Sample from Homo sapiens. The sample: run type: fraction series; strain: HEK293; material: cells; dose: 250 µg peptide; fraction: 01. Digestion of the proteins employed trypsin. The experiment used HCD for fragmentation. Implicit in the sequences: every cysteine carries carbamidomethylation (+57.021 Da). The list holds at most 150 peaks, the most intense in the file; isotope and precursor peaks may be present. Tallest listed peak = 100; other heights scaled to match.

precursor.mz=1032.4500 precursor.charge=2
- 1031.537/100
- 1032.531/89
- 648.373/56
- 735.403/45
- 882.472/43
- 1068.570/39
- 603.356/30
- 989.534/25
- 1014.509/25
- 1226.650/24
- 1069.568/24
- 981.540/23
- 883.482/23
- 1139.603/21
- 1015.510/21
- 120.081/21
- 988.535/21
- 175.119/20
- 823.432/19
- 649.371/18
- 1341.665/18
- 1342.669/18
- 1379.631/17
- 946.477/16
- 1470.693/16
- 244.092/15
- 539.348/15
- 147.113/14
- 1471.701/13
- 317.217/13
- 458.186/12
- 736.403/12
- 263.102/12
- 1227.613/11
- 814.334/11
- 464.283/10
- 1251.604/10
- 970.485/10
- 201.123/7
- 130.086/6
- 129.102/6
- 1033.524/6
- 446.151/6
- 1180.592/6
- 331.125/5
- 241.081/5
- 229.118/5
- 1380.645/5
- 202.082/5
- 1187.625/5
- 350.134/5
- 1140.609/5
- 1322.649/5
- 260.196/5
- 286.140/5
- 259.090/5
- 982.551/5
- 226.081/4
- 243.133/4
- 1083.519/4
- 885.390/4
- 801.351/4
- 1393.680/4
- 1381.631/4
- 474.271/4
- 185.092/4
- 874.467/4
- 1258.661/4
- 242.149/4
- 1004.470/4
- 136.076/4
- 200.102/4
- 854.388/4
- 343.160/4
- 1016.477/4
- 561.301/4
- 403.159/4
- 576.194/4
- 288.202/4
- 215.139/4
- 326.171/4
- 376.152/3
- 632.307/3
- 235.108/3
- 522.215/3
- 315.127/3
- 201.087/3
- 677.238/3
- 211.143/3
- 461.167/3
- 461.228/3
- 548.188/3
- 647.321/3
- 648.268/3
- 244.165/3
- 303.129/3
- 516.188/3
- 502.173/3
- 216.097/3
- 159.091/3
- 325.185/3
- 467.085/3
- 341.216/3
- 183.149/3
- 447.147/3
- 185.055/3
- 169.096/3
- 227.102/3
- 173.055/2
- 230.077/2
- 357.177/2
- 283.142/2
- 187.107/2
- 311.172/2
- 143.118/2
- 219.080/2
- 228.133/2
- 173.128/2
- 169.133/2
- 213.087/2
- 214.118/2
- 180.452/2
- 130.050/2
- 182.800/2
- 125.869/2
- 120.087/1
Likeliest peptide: FDSN[Deamidated]EEDSASVFSPSFGLK (confident, 98%)
Monoisotopic mass: 2062.9007 Da
Precursor mass error: -7.4 ppm
Explained intensity: 42%
Protein match: DNA topoisomerase 2-beta (TOP2B, Q02880)
Location: 1464-1482
Organism: Homo sapiens
Neutral mass: 2062.885 Da
Order not shown by the fragments: F1-D2, N4-E5, P14-S15
What each peak is:
- 120.081: imm F
- 129.102: y1-18
- 130.086: y1-17
- 147.113: y1
- 169.096: int. SV-18
- 185.092: int. SP
- 187.107: int. SV
- 235.108: a2
- 241.081: int. EE-18
- 259.090: int. EE
- 260.196: y2
- 263.102: b2
- 317.217: y3
- 350.134: b3
- 447.147: b4-18
- 464.283: y4
- 561.301: y11-18^2+
- 576.194: b5-18
- 648.373: y6
- 649.371: y6 13C
- 735.403: y7
- 736.403: y7 13C
- 882.472: y8
- 883.482: y8 13C
- 981.540: y9
- 982.551: y9 13C
- 1068.570: y10
- 1069.568: y10 13C
- 1139.603: y11
- 1140.609: y11 13C
- 1226.650: y12
- 1341.665: y13
- 1342.669: y13 13C
- 1470.693: y14
- 1471.701: y14 13C